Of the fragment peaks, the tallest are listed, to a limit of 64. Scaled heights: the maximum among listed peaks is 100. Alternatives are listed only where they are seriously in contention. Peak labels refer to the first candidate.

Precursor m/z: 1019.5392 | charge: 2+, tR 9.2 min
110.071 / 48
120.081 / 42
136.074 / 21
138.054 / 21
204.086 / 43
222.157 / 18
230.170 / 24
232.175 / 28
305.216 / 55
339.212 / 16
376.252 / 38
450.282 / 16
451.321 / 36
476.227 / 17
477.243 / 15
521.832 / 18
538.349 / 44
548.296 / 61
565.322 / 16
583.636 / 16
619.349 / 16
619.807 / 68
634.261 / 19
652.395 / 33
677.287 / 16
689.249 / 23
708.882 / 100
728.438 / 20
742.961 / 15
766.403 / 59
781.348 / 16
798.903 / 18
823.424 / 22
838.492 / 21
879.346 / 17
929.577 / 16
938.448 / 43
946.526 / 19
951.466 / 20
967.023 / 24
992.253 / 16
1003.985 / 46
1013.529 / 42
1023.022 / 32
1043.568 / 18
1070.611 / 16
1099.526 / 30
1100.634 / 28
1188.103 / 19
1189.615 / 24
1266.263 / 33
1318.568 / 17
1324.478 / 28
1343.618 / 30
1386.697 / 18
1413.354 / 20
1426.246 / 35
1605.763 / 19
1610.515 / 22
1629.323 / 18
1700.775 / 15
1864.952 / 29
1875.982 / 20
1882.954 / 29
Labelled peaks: [(451.321, "y1 +K(+304.21)"), (538.349, "y2 +S"), (652.395, "y3 +N"), (1100.634, "y7"), (376.252, "b1 +(+304.21)-A"), (548.296, "b3 +GD"), (619.349, "b4 +A"), (766.403, "b5 +F"), (823.424, "b6 +G"), (938.448, "b7 +D"), (1386.697, "b11"), (120.081, "imm(F)"), (305.216, "cleaved tag")]
Possible peptides:
1. (+304.21)-AGDAFGDTSFLNSK(+304.21) (99%)
Chemical formula: C78[13C]14H142N18[15N]4O29
Calculated monoisotopic mass: 2037.0664 Da
Matched intensity: 28%
Bond coverage: 9 of 13
Protein match: Cdc42 effector protein 4 (CDC42EP4, Q9H3Q1)
Location: 43-56
Taxon: Homo sapiens
Order not fixed by the main ion series: G2-D3, T8-L11

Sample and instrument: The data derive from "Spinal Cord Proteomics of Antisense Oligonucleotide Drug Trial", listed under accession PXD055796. Source organism: Homo sapiens. The sample was digested using trypsin. Mass spectrometer Orbitrap Astral, fragmentation HCD.